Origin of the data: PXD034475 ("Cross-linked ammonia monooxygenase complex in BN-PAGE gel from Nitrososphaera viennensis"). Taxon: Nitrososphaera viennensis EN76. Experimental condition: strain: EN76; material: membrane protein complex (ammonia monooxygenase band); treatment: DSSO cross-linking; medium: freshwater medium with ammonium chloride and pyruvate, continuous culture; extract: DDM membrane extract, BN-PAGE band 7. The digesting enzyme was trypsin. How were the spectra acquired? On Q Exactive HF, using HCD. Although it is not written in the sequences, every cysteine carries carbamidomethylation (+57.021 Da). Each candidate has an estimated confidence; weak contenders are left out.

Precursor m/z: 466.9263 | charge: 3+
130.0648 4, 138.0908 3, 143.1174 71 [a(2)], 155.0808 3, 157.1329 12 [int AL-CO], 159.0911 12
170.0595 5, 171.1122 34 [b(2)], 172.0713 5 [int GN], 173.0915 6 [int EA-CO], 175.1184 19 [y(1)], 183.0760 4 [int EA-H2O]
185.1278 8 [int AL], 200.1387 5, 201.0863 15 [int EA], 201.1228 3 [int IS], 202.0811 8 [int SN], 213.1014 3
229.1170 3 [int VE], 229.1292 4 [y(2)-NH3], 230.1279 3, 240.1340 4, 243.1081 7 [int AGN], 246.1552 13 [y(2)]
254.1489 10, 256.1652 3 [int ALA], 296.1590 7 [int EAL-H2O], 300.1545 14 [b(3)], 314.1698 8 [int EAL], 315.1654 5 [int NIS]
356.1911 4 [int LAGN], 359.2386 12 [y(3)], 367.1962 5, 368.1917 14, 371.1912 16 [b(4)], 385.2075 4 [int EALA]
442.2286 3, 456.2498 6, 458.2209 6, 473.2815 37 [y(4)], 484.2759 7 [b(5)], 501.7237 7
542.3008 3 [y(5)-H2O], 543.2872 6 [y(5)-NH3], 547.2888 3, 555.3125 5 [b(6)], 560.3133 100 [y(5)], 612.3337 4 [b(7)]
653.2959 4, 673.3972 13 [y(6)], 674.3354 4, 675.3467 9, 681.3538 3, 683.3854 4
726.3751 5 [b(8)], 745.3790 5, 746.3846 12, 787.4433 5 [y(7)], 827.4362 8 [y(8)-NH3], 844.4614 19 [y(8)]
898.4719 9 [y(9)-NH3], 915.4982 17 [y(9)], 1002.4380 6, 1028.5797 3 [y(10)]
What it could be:
  AVEALAGNISNLAR, probability 99%
PTMs: none | Chemical formula: C59H103N19O20 | Monoisotopic mass: 1397.7627 Da | Precursor error: -4.0 ppm | Explained intensity: 79% | Bond coverage: 12 of 13 | Observed mass: 1397.757 Da